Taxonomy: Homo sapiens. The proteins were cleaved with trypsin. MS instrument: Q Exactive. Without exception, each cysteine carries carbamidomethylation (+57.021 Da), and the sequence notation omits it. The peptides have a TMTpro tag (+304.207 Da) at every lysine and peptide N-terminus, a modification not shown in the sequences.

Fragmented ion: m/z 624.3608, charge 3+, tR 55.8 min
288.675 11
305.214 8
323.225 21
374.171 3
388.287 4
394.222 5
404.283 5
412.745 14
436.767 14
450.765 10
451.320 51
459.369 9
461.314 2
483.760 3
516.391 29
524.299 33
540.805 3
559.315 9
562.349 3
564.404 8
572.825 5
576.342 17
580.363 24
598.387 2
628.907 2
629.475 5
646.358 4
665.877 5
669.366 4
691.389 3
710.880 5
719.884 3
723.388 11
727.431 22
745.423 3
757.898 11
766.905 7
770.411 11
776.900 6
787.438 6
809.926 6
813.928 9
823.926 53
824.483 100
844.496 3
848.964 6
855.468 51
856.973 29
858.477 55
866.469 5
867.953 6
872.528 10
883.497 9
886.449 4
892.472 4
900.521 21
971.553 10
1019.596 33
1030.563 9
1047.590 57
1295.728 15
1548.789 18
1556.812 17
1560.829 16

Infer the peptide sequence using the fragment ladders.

The precursor has m/z 624.3608 and charge 3+, which gives a neutral mass of 1870.061 Da.

y-ion series, C-terminus onward, starting at 19.018 (water plus a proton):
y1 451.320: +432.302 = K(+304.21)
y2 580.363: +129.043 = E
y3 727.431: +147.068 = F
y4 824.483: +97.052 = P
y5 971.553: +147.070 = F
y ion 1295.728: +324.175 = unidentified residues
From the end of the y ladder to the whole peptide (MH+): 575.34 = a gap that could be D + R, after taking off the terminal +304.21

Beginning at a proton (1.007), read the b ions from the N-terminus:
b1 461.314: +460.307 = R with the terminal +304.21
b2 576.342: +115.028 = D
b4 787.438: +211.096 = a gap that could be N + P
b5 900.521: +113.083 = L/I
b6 1047.590: +147.069 = F

That gives RD<211.096>LFPFEK; these steps do not settle the rest. Leu and Ile weigh the same, so both are written L.

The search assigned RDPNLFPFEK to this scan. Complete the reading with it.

- PN: calculated 211.096, observed 211.096
Its calculated mass is 1870.060 Da, and the precursor gives 1870.061.

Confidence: very strong, 99%
Fragment ions:
  824.48 y4
  1047.59 b6
  451.32 y1
  524.30 b6^2
  1019.60 a6
  580.36 y2
  727.43 y3
  900.52 b5
  576.34 b2
  1295.73 y8
  412.75 y4^2
  288.68 b2^2
  770.41 b4-NH3
  450.77 b5^2
  872.53 a5
  971.55 y5
  559.32 b2-NH3
  1030.56 b6-NH3
  883.50 b5-NH3
  305.21 tag ion
  787.44 b4
  710.88 b9^2
  572.83 b7^2
  394.22 b4^2
  646.36 b8^2
  374.17 int PFE
  562.35 y2-H2O
  461.31 b1